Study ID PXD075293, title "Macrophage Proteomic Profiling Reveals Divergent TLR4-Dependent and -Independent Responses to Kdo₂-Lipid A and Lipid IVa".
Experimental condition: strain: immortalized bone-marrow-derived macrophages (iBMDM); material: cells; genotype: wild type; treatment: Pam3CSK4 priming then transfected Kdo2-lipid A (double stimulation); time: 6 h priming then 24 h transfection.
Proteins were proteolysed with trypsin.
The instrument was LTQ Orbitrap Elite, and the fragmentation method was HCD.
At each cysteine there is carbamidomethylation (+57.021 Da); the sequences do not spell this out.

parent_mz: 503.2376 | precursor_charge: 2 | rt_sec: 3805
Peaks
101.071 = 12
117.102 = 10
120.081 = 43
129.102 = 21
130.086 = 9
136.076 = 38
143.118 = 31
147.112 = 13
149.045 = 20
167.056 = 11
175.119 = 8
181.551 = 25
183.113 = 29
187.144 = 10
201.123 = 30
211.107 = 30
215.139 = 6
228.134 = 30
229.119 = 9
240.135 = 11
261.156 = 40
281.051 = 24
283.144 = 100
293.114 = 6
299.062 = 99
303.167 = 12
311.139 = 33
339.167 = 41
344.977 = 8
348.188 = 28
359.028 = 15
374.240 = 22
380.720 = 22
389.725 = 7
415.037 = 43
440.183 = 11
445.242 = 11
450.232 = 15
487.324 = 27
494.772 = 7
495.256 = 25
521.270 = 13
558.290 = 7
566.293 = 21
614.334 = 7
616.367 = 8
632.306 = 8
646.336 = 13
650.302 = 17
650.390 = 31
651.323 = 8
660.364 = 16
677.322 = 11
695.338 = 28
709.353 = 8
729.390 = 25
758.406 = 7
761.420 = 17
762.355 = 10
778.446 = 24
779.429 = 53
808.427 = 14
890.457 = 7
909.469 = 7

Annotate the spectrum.
- y(2), 261.156
- y(3), 348.188
- y(4), 495.256
- y(5), 566.293
- y(6), 695.338
- b(2), 311.139
- b(3), 440.183
- y(6)-H2O, 677.322
- y(6)-H2O 2+, 339.167
- a(2), 283.144
- F immonium, 120.081
- Y immonium, 136.076

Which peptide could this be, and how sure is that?
FYEAFSKN
ID confidence: 0.98
Other contenders: nothing close